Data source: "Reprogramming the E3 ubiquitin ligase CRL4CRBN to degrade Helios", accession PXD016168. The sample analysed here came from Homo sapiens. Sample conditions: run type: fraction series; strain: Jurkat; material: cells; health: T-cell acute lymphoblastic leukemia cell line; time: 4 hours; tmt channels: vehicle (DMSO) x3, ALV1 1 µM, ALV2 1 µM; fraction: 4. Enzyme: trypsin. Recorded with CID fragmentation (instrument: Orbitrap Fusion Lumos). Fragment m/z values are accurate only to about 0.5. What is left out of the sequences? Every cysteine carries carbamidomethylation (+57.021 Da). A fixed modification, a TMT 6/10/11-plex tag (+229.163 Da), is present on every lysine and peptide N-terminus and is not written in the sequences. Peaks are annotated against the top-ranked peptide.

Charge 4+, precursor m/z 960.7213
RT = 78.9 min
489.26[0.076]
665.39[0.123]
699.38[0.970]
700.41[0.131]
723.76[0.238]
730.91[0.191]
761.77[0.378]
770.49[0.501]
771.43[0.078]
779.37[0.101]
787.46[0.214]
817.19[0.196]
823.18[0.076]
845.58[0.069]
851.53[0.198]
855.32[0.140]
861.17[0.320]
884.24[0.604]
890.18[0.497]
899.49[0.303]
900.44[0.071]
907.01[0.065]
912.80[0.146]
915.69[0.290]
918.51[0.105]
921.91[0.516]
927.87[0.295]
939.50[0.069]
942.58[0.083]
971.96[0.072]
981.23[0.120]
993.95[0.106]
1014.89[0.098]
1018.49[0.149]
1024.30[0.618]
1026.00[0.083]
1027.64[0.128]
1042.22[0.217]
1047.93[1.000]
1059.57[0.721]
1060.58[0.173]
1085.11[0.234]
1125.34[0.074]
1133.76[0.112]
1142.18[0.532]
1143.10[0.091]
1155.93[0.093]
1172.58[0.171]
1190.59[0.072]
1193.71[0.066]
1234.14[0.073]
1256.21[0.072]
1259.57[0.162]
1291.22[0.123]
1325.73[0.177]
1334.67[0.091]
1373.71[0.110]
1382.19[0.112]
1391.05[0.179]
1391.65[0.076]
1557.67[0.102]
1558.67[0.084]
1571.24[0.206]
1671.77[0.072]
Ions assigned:
489.26 y4
699.38 y6
770.49 y7
899.49 y8
1059.57 y9
1172.58 y10
1259.57 y11
1373.71 y12
1557.67 y14
779.37 y14^2
1671.77 y15
1256.21 y22^2
787.46 b12^2
851.53 b13^2
915.69 b14^2
1085.11 b17^2
723.76 b17^3
1142.18 b18^2
761.77 b18^3
1234.14 b20^2
823.18 b20^3
1291.22 b21^2
861.17 b21^3
1334.67 b22^2
890.18 b22^3
1391.05 b23^2
927.87 b23^3
981.23 b24^3
1024.30 b25^3
1571.24 b26^2
1047.93 b26^3
1193.71 b30^3
1325.73 b22-18^2
1382.19 b23-18^2
730.91 b11^2 or y13^2
1027.64 b7 or b16^2
700.41 y6 13C
771.43 y7 13C
900.44 y8 13C
1060.58 y9 13C
1558.67 y14 13C
Sequence: RENLSPTSSQMIQQSHDNPSNSLCEAPLNISR
Reliability: 99%
PTMs: only the fixed ones
Molecular formula: C154[13C]4H260N49[15N]O57S2
Calculated mass: 3838.8529 Da
Matched intensity: 75%
Organism: Homo sapiens
Observed mass: 3838.856 Da
Order taken from the database: R1-Q10, M11-I12, S15-D17, P19-S20, P27-L28, N29-I30, S31-R32